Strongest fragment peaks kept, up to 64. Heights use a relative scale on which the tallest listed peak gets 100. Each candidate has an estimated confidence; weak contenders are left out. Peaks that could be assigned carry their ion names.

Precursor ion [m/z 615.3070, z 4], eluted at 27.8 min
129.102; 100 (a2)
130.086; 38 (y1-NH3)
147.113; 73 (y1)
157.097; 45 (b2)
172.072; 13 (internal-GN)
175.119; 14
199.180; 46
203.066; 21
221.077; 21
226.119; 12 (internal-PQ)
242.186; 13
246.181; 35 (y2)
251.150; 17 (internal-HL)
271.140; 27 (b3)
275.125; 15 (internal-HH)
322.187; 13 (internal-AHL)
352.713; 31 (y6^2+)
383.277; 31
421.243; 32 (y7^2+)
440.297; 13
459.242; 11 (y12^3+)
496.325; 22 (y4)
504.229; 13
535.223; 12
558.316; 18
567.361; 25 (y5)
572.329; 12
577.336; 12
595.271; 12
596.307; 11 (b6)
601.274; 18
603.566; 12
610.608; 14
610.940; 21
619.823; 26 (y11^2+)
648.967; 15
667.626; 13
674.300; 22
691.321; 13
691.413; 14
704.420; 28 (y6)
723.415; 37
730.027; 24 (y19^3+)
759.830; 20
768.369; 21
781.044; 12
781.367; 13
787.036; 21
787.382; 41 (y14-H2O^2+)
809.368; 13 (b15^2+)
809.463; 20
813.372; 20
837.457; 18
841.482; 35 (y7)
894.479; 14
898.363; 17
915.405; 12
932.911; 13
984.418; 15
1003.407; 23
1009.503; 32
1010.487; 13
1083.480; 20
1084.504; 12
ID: VGNPLDRDTDHGPQN[+0.9840]HHAHLVK
Confidence: 70%
Lower-ranked matches: VGNPLDRDTDHGPQ[+0.9840]NHHAHLVK, probability 30%
Protein: Cytosolic 10-formyltetrahydrofolate dehydrogenase (ALDH1L1, O75891); Location: 736-757; Species: Homo sapiens

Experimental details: The sample is from Homo sapiens. The protease here was trypsin. The technique used to fragment the peptides was HCD.